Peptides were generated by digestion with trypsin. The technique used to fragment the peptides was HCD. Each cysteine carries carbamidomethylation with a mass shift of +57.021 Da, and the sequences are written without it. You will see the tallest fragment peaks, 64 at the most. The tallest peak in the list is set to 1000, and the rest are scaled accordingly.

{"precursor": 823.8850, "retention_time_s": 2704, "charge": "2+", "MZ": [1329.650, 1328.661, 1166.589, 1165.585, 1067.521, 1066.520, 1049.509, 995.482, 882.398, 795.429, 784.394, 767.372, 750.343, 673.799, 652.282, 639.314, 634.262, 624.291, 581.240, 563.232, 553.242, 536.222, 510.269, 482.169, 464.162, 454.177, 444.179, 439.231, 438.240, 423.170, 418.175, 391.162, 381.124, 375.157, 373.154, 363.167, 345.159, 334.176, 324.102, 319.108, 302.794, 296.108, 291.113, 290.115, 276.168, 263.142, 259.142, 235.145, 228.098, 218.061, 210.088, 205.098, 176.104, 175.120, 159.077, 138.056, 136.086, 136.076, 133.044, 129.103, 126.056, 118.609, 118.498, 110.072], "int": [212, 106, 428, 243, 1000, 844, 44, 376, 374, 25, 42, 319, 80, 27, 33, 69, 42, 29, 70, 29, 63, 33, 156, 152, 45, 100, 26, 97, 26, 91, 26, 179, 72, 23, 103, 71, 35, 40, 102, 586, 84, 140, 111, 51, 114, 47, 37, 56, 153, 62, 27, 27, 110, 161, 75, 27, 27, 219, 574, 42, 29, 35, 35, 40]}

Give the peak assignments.
175.12,y1+ +R
276.17,y2+ +T
439.23,y3+ +Y
510.27,y4+ +A
639.31,y5+ +E
767.37,y6+ +Q
882.40,y7+ +D
995.48,y8+ +L
1066.52,y9+ +A
1165.59,y10+ +V
1328.66,y11+ +Y
159.08,b2+ +TG
319.11,b3+ +C
482.17,b4+ +Y
581.24,b5+ +V
652.28,b6+ +A
259.14,y2-NH3+
750.34,y6-NH3+
464.16,b4-H2O+
563.23,b5-H2O+
634.26,b6-H2O+
291.11,a3+
454.18,a4+
553.24,a5+
218.06,GC internal
235.15,YV-CO internal
263.14,YV internal
296.11,CY-CO internal
324.10,CY internal
334.18,YVA internal
381.12,GCY internal
423.17,CYV internal
133.04,immonium C(cam)
136.08,immonium Y
1067.52,y9+ iso1

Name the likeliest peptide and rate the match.
TGCYVALDQEAYTR
Reliability: very strong, 99%

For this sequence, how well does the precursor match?
The expected m/z is 823.8776, making the error +9.0 ppm.

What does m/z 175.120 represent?
m/z 175.120 = y1+; the last residue (R), charge 1+.

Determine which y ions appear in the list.
y1, y2, y3, y4, y5, y6, y7, y8, y9, y10 and y11.

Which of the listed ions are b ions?
b2, b3, b4, b5 and b6.